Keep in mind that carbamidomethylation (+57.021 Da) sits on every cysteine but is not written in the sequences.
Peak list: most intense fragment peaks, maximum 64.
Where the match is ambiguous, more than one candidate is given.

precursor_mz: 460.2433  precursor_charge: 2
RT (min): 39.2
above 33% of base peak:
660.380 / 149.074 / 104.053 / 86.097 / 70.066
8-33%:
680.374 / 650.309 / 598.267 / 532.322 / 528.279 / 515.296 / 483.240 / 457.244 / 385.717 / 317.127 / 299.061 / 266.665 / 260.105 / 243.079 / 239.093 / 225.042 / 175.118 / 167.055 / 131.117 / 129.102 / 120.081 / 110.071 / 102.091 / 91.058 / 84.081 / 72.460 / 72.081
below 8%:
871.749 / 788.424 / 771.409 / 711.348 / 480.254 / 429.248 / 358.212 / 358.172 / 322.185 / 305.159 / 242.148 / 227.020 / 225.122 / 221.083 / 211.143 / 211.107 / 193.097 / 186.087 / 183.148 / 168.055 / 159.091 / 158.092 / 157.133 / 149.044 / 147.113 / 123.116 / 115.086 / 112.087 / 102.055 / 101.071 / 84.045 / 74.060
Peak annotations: 175.12 y1, 322.19 y2, 532.32 y4, 266.67 y4^2+, 660.38 y6, 260.11 b2, 317.13 b3, 158.09 y1-NH3, 305.16 y2-NH3, 515.30 y4-NH3, 771.41 y7-NH3, 243.08 b2-NH3, 183.15 internal PL-CO, 186.09 internal QG, 211.14 internal PL, 358.21 internal PLF, 429.25 internal APLF, 70.07 immonium P, 84.05 immonium Q-NH3, 86.10 immonium L/I, 101.07 immonium Q, 104.05 immonium M, 112.09 immonium R-NH3, 120.08 immonium F
Match: MQGAPLFR 99%
Modifications: none
Molecular formula: C41H66N12O10S
Theoretical neutral mass: 918.4746 Da
Explained intensity: 53%
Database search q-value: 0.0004
From protein: 3-oxoacyl-[acyl-carrier-protein] synthase 3 (fabH, A0A0K2G958)
Species: Nitrospira moscoviensis

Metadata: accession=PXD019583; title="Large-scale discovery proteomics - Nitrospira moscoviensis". This one is from Nitrospira moscoviensis. Recorded for this sample: run type: fraction series; strain: M-1; genome: NZ_CP011801.1; material: cells; medium: NOB mineral salts medium with nitrite; setting: membrane bioreactor, steady state; extract: soluble protein fraction, high pH reversed-phase fractionated; fraction: high pH fraction 6. Proteolytic enzyme: trypsin. The measurements were made on Q Exactive.